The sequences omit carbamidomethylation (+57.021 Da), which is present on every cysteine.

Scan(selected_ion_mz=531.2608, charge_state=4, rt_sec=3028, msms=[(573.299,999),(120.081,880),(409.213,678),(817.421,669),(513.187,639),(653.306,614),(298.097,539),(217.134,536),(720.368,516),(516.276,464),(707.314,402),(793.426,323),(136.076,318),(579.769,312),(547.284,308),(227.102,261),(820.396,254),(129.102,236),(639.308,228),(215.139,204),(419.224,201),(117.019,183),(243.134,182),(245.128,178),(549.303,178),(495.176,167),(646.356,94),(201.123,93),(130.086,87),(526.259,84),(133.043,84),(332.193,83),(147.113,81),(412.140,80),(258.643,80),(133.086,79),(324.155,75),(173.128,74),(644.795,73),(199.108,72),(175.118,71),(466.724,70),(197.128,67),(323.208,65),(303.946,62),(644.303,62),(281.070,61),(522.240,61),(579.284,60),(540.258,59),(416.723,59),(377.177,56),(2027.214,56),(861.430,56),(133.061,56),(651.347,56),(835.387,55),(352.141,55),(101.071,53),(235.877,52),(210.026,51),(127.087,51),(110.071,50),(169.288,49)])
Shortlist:
1) CHNTPPKPEPFPFGPSGQK, almost certain, 99%
Calculated mass: 2121.0102 Da; Mass error: +1.8 ppm; Intensity explained: 71%; Backbone bonds with an ion: 13 of 18; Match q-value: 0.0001; Taxon: Mus musculus; Observed mass: 2121.014 Da
Peak identities:
imm. Q	101.071
imm. H	110.071
imm. F	120.081
y1-H2O	129.102
y1-NH3	130.086
a1	133.043
y1	147.113
internal TP	199.108
internal PF-CO	217.134
internal PE	227.102
internal PF	245.128
y5 2+	258.643
b2	298.097
internal PPK	323.208
internal PEP	324.155
y3	332.193
y8 2+	409.213
b3	412.140
y4	419.224
b8 2+	466.724
b4-H2O	495.176
b4	513.187
y5	516.276
b9-H2O 2+	522.240
internal PPKPE	549.303
y6	573.299
b10 2+	579.769
b11-H2O 2+	644.303
b11-NH3 2+	644.795
internal PPKPEP	646.356
b11 2+	653.306
y7	720.368
y8	817.421
b7	835.387

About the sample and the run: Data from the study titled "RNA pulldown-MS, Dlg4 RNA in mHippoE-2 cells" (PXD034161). The sample was prepared from Mus musculus. Experimental condition: strain: mHippoE-2; material: hippocampal cell line lysate; extract: RNA pulldown, streptavidin-agarose, biotin elution. Proteins were proteolysed with trypsin. Instrument: Q Exactive HF.